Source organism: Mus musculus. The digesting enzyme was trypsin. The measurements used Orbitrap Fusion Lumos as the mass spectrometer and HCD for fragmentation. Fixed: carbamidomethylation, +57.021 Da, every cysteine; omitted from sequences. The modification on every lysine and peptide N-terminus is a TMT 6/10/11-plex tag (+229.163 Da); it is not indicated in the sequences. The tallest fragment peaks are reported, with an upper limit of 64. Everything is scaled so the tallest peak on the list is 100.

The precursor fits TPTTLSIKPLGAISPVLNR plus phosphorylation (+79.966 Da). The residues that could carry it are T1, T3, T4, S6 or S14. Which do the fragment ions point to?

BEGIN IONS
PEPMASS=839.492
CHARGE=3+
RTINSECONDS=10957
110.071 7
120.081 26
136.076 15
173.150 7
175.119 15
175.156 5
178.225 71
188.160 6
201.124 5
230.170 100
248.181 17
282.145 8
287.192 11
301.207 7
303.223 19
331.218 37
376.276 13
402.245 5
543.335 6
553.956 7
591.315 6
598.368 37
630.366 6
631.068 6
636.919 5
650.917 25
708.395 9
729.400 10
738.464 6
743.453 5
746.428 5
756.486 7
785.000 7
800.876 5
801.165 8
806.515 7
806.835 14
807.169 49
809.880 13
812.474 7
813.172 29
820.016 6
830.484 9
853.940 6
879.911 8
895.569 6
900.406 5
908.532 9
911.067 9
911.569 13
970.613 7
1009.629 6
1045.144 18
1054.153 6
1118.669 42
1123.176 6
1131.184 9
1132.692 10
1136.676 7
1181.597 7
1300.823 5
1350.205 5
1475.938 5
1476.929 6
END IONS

The peptide is TPTTLSIKPLGAIS(ph)PVLNR, with the modification on S14. Judged by b8^2 at 650.917, b12^2 at 820.016 and b6 at 830.484, the fit is to S14 and not to S6. The assignment to S14 agrees with b4 at 630.366, b8^2 at 650.917 and b6 at 830.484, while the assignment to T4 does not. With the modification on S14 there is a fit to b4 at 630.366, b8^2 at 650.917 and b6 at 830.484; with it on T3 there is not.

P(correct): 99%
Fragment matches:
175.12,y1
402.25,y3
598.37,y5
331.22,b1
630.37,b4
743.45,b5
830.48,b6
1300.82,b8
650.92,b8^2
820.02,b12^2
908.53,y9-H3PO4
1118.67,y11-H3PO4
1475.94,y12-H3PO4
738.46,y12-H3PO4^2
812.47,b6-H2O
911.07,b14-H3PO4^2
303.22,a1
806.84,precursor-H3PO4^3
230.17,intact tag
911.57,b14-H3PO4^2+i
1476.93,y12-H3PO4+i